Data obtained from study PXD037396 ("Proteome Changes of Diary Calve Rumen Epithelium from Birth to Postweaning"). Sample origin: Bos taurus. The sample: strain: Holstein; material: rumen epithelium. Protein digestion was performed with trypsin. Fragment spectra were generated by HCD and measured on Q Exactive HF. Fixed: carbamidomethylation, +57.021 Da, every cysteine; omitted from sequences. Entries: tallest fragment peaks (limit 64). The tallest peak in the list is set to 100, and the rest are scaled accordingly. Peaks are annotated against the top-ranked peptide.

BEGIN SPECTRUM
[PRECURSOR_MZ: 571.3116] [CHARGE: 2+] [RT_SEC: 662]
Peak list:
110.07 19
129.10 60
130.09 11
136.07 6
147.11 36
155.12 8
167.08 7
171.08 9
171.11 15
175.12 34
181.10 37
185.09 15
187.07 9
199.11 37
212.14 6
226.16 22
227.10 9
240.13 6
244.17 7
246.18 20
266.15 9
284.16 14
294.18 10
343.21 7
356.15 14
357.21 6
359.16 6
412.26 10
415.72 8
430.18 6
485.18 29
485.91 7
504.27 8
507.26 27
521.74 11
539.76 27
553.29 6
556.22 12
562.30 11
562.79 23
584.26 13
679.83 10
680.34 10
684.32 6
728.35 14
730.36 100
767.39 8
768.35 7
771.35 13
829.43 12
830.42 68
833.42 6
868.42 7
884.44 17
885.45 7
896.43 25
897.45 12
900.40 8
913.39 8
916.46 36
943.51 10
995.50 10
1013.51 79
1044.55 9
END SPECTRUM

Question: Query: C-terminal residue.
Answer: Lysine, written K.

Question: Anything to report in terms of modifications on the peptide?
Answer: Nope.

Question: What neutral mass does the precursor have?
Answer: 1140.609 Da [(m/z − 1.00728) × 2].

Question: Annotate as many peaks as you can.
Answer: 147.11 [y1]; 246.18 [y2]; 504.27 [y4]; 730.36 [y6]; 829.43 [y7]; 916.46 [y8]; 1013.51 [y9]; 507.26 [y9 2+]; 226.16 [b2]; 412.26 [b4]; 767.39 [b7]; 896.43 [b8]; 995.50 [b9]; 129.10 [y1-H2O]; 130.09 [y1-NH3]; 357.21 [y3-H2O]; 562.30 [precursor-H2O 2+]; 562.79 [precursor-NH3 2+]; 266.15 [int. PSV-H2O]; 284.16 [int. PSV]; 356.15 [int. PEE]; 485.18 [int. PEEE]; 584.26 [int. PEEEV]

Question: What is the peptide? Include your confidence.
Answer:
  KPSVPEEEVK (confidence 0.99)

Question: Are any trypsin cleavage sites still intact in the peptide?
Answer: It has none.